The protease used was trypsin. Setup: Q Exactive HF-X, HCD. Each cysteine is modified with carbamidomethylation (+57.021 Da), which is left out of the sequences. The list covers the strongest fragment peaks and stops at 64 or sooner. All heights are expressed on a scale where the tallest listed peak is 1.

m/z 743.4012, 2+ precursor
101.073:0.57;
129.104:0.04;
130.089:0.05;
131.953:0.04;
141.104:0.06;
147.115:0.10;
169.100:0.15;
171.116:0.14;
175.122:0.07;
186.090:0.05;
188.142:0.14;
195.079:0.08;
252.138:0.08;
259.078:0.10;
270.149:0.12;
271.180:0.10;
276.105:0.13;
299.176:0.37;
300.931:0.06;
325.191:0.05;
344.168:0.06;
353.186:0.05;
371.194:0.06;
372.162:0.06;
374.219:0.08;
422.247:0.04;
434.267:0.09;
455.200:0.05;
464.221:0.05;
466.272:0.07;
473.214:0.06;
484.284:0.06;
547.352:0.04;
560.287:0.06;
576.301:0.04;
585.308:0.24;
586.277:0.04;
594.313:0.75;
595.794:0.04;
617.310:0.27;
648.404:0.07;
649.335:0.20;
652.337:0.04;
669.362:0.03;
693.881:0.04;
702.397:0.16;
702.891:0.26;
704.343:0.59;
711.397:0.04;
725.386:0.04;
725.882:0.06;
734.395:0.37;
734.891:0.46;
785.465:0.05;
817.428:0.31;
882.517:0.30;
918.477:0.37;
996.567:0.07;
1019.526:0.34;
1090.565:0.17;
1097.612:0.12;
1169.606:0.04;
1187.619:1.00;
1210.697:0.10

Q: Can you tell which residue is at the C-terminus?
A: It is arginine (R).

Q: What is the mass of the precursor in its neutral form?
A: M = (m/z − 1.00728) × 2 = 1484.788 Da.

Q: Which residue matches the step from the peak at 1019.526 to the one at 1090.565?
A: The match is alanine (A): gap 71.039, residue mass 71.037.

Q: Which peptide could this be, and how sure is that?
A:
#1 LGQPATTLSGGEAQR (prob. 0.99)

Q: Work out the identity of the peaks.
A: 101.073 -> immonium Q, 141.104 -> int. PA-CO, 169.100 -> int. PA, 171.116 -> b2, 175.122 -> y1, 186.090 -> int. GQ, 252.138 -> int. PAT-H2O, 270.149 -> int. PAT, 271.180 -> a3, 299.176 -> b3, 374.219 -> y3, 484.284 -> int. PATTL, 560.287 -> y5, 585.308 -> y12-H2O++, 594.313 -> y12++, 617.310 -> y6, 649.335 -> y13-H2O++, 652.337 -> b7-NH3, 669.362 -> b7, 704.343 -> y7, 734.395 -> prec-H2O++, 734.891 -> prec-NH3++, 817.428 -> y8, 918.477 -> y9, 1019.526 -> y10, 1090.565 -> y11, 1169.606 -> y12-H2O, 1187.619 -> y12

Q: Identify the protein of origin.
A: UvrABC system protein A (uvrA, A0A2R7ZYT8, Carnobacterium divergens), residues 821 to 835; number of other genes with the same peptide: 2.

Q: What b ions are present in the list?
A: b2, b3 and b7.

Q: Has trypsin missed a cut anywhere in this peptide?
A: It has none.